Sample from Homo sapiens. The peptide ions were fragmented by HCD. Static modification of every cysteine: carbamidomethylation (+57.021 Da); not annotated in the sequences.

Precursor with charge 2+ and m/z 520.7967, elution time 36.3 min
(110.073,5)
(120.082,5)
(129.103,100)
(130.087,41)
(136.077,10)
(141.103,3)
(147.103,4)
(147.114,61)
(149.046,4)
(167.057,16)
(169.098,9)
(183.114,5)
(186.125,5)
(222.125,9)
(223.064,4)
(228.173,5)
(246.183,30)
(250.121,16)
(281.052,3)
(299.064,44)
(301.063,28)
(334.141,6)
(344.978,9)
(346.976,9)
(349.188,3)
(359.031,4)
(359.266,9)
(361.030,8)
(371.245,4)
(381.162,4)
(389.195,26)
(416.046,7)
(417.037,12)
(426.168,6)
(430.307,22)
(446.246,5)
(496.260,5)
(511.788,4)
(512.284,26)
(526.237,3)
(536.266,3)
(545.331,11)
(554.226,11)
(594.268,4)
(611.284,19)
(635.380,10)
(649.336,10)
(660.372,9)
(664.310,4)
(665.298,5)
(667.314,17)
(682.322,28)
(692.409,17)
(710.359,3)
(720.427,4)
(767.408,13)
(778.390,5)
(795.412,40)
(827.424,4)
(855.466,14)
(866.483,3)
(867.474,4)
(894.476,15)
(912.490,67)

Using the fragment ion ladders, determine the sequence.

The precursor is at m/z 520.7967, its charge is 2+, and its neutral mass is 1039.579 Da.

y series, read from the C-terminus, starting from water plus a proton (19.018):
y1 147.114: +128.096 = K
y2 246.183: +99.069 = V
y3 359.266: +113.083 = L/I
y4 430.307: +71.041 = A
y5 545.331: +115.024 = D
y6 692.409: +147.078 = F
y7 855.466: +163.057 = Y
y8 912.490: +57.024 = G
Last y -> MH+ (whole peptide): 128.10 = K

b series, reading in from the N-terminus, initial value a proton (1.007):
b2 186.125: +185.118 = a gap that could be G + K
b3 349.188: +163.063 = Y
b4 496.260: +147.072 = F
b5 611.284: +115.024 = D
b6 682.322: +71.038 = A
b7 795.412: +113.090 = L/I
b8 894.476: +99.064 = V
What remains between the final b ion and the whole peptide (MH+, less water)? 128.10 = K

Assigned peptide KGYFDALVK, theoretical mass 1039.570 Da. These steps cannot tell L from I.

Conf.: 0.99
Annotated peaks:
y1-H2O 129.103
y8 912.490
y1 147.114
y1-NH3 130.087
b7 795.412
y2 246.183
b6 682.322
b7-H2O^2 389.195
precursor-NH3^2 512.284
y4 430.307
b5 611.284
y6 692.409
b8 894.476
y7 855.466
a7 767.408
y5 545.331
imm. Y 136.077
b2-NH3 169.098
y3 359.266
YFD internal 426.168
FDA internal 334.141
b4 496.260
b7-NH3 778.390
b6-NH3 665.298
b2 186.125
imm. F 120.082
y2-H2O 228.173
b5-NH3 594.268
b6-H2O 664.310
precursor-H2O^2 511.788
a8 866.483
b3 349.188